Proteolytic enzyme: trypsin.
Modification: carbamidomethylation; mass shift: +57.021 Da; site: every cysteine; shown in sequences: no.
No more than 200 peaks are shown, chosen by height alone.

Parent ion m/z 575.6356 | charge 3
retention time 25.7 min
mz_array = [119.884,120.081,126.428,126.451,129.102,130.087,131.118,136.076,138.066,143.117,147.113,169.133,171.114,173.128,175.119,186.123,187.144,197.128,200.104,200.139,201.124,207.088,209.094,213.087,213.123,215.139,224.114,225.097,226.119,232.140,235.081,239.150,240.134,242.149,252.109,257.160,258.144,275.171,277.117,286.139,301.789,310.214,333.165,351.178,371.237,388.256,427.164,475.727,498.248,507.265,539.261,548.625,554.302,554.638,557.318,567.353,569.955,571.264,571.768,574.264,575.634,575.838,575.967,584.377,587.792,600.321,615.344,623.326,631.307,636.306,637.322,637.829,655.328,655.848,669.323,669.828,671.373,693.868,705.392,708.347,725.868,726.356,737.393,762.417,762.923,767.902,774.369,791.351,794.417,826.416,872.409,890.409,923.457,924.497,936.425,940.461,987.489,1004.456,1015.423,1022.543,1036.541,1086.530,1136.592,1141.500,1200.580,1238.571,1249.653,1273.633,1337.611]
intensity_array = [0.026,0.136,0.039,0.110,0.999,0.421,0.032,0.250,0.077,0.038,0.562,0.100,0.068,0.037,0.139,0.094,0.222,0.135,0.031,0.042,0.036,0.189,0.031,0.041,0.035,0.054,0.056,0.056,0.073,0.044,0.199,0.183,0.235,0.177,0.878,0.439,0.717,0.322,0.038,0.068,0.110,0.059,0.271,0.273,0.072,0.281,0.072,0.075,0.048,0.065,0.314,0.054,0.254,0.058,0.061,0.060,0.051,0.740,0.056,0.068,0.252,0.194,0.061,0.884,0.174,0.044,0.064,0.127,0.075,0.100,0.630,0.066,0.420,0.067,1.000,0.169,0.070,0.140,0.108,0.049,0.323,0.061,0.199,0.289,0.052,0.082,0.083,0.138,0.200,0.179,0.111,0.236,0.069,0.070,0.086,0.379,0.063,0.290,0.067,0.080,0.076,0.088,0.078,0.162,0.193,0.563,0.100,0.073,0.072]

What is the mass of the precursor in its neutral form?
Taking the proton mass 1.00728 off the m/z and then multiplying by 3 gives 1723.885 Da.

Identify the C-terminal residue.
That is lysine (K).

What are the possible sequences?
HNVFM(ox)RPQDPVIQK
Confidence: 99%

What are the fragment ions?
F immonium at 120.081, y1-18 at 129.102, y1-17 at 130.087, y1 at 147.113, internal-PV-28 at 169.133, internal-PV at 197.128, internal-DP at 213.087, a2 at 224.114, internal-PQ at 226.119, b2-17 at 235.081, internal-IQ at 242.149, b2 at 252.109, y2-18 at 257.160, y2-17 at 258.144, y2 at 275.171, internal-PVI at 310.214, b3-18 at 333.165, b3 at 351.178, y3 at 388.256, b4 at 498.248, p-64^3+ at 554.302, p-64^3+ iso1 at 554.638, y5-17 at 567.353, p-17^3+ at 569.955, b9^2+ at 571.264, b9^2+ iso1 at 571.768, p^3+ at 575.634, p^3+ iso1 at 575.967, y5 at 584.377, b11^2+ at 669.323, b11^2+ iso1 at 669.828, b12^2+ at 725.868, y12^2+ at 737.393, y13-64^2+ at 762.417, y13-64^2+ iso1 at 762.923, y13^2+ at 794.417, b10 at 1238.571

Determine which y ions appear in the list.
y1, y2, y3, y5, y12 and y13.

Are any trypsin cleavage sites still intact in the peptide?
None.